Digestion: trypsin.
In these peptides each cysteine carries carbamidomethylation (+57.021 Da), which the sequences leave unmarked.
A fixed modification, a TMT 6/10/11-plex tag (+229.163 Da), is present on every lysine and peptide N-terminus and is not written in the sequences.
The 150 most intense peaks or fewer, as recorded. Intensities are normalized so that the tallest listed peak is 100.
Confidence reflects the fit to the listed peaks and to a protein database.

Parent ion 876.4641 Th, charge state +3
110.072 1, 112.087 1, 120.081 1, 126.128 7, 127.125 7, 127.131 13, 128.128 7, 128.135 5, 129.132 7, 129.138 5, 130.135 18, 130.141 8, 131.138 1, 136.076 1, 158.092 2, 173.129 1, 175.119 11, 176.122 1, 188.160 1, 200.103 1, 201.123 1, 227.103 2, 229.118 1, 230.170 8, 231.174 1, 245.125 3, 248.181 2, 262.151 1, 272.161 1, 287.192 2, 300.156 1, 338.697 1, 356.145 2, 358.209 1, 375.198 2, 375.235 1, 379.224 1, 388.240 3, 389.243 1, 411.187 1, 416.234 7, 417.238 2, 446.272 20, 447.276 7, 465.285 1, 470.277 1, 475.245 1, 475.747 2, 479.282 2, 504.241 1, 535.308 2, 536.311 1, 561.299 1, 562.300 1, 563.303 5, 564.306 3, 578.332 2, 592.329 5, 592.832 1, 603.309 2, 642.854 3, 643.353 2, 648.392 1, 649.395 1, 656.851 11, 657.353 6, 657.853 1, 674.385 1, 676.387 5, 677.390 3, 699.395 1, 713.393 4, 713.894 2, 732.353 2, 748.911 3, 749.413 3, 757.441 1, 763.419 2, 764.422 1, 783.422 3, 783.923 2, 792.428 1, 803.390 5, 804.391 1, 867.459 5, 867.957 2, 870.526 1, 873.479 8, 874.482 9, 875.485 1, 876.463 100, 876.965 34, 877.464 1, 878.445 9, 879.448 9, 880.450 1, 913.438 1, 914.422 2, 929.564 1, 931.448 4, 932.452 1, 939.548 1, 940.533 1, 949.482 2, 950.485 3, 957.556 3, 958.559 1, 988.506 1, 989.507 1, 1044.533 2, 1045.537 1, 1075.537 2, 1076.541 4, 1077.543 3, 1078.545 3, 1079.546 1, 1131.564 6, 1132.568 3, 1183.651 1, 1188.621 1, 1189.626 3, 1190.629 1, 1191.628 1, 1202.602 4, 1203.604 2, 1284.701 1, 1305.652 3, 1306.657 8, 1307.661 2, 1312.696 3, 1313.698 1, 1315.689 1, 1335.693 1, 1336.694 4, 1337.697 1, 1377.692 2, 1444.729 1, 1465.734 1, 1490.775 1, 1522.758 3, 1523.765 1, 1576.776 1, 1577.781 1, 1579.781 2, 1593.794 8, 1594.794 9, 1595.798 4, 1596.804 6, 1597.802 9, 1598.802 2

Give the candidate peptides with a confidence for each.
RLEELSPEELASLQAEVEAER
ID confidence: 99%
Other possibilities: -

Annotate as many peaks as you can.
[(112.09, "R-NH3 immonium"), (126.13, "tag reporter"), (127.13, "tag reporter"), (127.13, "tag reporter"), (128.13, "tag reporter"), (128.14, "tag reporter"), (129.13, "tag reporter"), (129.14, "tag reporter"), (130.14, "tag reporter"), (130.14, "tag reporter"), (131.14, "tag reporter"), (158.09, "y1-NH3"), (175.12, "y1"), (176.12, "y1 13C"), (230.17, "whole tag"), (231.17, "whole tag 13C"), (272.16, "int. LAS"), (300.16, "int. AEV"), (356.15, "int. PEE"), (375.20, "y3"), (379.22, "b4^2"), (470.28, "b6-H2O^2"), (479.28, "b6^2"), (504.24, "y4"), (592.33, "b8^2"), (592.83, "b8^2 13C"), (603.31, "y5"), (656.85, "b9^2"), (657.35, "b9^2 13C"), (657.85, "b9^2 13C2"), (713.39, "b10^2"), (713.89, "b10^2 13C"), (732.35, "y6"), (748.91, "b11^2"), (749.41, "b11^2 13C"), (757.44, "b4"), (783.42, "b12-H2O^2"), (783.92, "b12-H2O^2 13C"), (792.43, "b12^2"), (803.39, "y7"), (804.39, "y7 13C"), (870.53, "b5"), (876.46, "parent^3"), (913.44, "y8-H2O"), (914.42, "y8-NH3"), (929.56, "a6"), (931.45, "y8"), (932.45, "y8 13C"), (939.55, "b6-H2O"), (940.53, "b6-NH3"), (957.56, "b6"), (958.56, "b6 13C"), (1044.53, "y9"), (1045.54, "y9 13C"), (1131.56, "y10"), (1132.57, "y10 13C"), (1183.65, "b8"), (1202.60, "y11"), (1203.60, "y11 13C"), (1284.70, "a9"), (1312.70, "b9"), (1313.70, "b9 13C"), (1315.69, "y12"), (1444.73, "y13")]
Likely interfering peptide: GEFLSDAQLDALSR (2+), giving y2 262.15, y3 375.24, b2 416.23, y4 446.27, y5 561.30, b3 563.30, y6 674.39, b4 676.39, b5 763.42, y8 873.48, b6 878.45, b7 949.48, y9 988.51, y10 1075.54, b8 1077.54, y11 1188.62, b9 1190.63, b10 1305.65, y12 1335.69